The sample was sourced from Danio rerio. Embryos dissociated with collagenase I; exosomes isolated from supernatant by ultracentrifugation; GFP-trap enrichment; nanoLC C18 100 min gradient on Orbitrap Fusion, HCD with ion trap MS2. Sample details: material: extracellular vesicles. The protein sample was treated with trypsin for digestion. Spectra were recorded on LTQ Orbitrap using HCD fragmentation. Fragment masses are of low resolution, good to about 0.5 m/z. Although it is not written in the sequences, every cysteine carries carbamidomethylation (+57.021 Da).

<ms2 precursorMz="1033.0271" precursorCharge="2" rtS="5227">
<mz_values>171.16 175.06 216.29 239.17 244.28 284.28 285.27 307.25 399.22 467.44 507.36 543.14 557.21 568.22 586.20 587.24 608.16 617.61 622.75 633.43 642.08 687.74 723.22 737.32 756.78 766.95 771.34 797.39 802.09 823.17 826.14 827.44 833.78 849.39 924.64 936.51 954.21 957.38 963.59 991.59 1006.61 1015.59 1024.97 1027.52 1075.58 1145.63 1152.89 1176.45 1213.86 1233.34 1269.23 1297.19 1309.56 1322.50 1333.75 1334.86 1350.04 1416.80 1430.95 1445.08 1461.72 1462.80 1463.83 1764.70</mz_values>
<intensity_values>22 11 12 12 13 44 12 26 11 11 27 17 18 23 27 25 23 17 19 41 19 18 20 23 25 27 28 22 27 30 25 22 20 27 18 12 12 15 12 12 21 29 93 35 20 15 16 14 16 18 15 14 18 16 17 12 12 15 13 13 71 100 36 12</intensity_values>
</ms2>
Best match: VTTSNTPTSTILQITEACK [90%]
Precursor mass error: -0.6 ppm
Bonds covered: 7 of 18
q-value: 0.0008
Organism: Danio rerio
Residues whose order the peaks leave open: V1-T6, P7-S9, Q13-I14, E16-A17, C18-K19
Matched peaks: 1024.97 -> p-NH3++, 1461.72 -> y13+, 284.28 -> b3-H2O+, 586.20 -> b6-H2O+, 849.39 -> y7+, 507.36 -> y4+, 307.25 -> y2+, 608.16 -> y5+, 1075.58 -> y9+, 1176.45 -> y10+